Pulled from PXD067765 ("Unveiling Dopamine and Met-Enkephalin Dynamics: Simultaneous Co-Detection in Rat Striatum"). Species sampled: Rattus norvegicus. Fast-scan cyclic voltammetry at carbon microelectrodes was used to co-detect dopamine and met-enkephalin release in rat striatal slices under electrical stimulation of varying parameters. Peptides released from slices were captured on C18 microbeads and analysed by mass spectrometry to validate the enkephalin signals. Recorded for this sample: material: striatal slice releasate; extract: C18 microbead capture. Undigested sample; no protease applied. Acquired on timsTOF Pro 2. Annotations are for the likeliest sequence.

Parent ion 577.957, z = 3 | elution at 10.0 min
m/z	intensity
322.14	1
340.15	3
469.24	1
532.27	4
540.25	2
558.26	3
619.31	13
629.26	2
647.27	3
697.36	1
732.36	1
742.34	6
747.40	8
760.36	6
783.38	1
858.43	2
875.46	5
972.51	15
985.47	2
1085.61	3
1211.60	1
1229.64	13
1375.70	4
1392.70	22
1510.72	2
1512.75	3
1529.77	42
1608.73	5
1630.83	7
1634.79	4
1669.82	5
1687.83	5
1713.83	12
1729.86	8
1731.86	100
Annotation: {"y5": 619.31, "y6 +K": 747.40, "y7 +Q": 875.46, "y8 +P": 972.51, "y9 +L": 1085.61, "y11 +GS": 1229.64, "y12 +Y": 1392.70, "y13 +H": 1529.77, "y14 +T": 1630.83, "b3 +TTH": 340.15, "b6 +YGS": 647.27, "b7 +L": 760.36, "b9 +PQ": 985.47, "y7-NH3": 858.43, "y13-NH3": 1512.75, "b3-H2O": 322.14, "b6-H2O": 629.26, "b7-H2O": 742.34, "a7": 732.36, "prec": 1731.86}
Peptide: TTHYGSLPQKSQRTQ (confidence 99%)
Mods: none
Chemical formula: C73H118N24O25
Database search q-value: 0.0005
Organism: Rattus norvegicus
Measured neutral mass: 1730.849 Da
Order taken from the database: G5-S6, S11-Q15